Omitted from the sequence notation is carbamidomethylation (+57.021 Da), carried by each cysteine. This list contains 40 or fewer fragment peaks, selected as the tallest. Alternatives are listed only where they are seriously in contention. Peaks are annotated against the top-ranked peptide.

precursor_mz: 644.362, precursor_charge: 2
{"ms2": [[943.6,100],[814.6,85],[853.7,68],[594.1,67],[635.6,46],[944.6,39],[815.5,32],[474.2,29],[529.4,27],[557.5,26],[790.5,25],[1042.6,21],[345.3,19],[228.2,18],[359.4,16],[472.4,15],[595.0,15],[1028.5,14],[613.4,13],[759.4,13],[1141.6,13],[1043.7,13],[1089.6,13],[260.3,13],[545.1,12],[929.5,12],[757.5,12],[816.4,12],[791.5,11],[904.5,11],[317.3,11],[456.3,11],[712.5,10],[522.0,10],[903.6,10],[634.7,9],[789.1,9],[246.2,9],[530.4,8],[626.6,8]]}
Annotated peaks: b3-H2O 228.2 | b3 246.2 | y2 260.3 | b4 345.3 | y3 359.4 | b5-H2O 456.3 | y4 472.4 | b5 474.2 | y10^2 522.0 | y5 529.4 | y5 isotope 530.4 | y11^2 557.5 | precursor-H2O^2 635.6 | y7 757.5 | b8 759.4 | y8 814.6 | y8 isotope 815.5 | b10 929.5 | y9 943.6 | y9 isotope 944.6 | b11 1028.5 | y10 1042.6 | y10 isotope 1043.7 | b12 1141.6
Hits:
  SSAVEGDLGLVLK (prob. 0.99)
Modifications: none; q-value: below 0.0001; Measured neutral mass: 1286.709 Da

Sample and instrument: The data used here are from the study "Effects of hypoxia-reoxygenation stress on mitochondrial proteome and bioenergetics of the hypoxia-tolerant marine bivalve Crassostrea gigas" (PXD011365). Species of origin: Magallana gigas. Enzymatic digestion was performed using trypsin. Fragments were measured at unit resolution, so match them within 0.5 m/z.